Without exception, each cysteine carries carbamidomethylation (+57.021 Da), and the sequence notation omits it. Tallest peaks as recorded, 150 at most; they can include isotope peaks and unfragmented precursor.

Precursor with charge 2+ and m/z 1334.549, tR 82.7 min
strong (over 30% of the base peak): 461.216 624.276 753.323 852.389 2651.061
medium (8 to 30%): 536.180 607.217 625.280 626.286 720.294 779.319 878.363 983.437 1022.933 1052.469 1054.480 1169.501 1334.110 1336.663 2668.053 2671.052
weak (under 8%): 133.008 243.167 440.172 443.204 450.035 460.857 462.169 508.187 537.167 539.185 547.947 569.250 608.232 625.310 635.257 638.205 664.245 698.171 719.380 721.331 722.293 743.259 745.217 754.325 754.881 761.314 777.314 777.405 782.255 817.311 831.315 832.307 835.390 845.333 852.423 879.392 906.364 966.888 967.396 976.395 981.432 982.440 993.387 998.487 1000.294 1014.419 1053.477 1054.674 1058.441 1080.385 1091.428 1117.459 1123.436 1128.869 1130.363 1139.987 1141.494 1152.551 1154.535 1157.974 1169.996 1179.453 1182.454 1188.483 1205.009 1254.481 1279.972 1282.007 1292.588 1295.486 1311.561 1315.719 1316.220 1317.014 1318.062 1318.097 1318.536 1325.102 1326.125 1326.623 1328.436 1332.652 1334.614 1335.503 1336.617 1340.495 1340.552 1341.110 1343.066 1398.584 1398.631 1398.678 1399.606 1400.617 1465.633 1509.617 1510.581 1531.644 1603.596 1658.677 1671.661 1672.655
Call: CTAGYALGTDEMSCVAEVEYPCGK
Confidence in the match: strong
Alternative assignments: none in contention
Modifications: only the fixed ones | Intensity explained: 43% | Bonds covered: 12 of 23 | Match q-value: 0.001 | Source protein: Coagulation factor VIIi (f7i, A0A6P6NS66) | Position in protein: 151-174 | Neutral mass: 2667.083 Da
Fragment assignments:
461.22: y4
624.28: y5
753.32: y6
852.39: y7
981.43: y8
1052.47: y9
1311.56: y11
1398.58: y12
1658.68: y14
1022.93: y18^2
1058.44: y19^2
1139.99: y20^2
443.20: y4-H2O
1014.42: y18-NH3^2
625.28: y5 13C
626.29: y5 13C2
754.33: y6 13C
982.44: y8 13C
1053.48: y9 13C

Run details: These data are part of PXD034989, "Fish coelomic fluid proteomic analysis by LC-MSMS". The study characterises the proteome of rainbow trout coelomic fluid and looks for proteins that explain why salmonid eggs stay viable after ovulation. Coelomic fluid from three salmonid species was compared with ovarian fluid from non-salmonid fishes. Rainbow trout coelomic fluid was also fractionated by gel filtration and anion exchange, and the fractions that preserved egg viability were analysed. Digest: trypsin. Spectrometer: timsTOF Pro.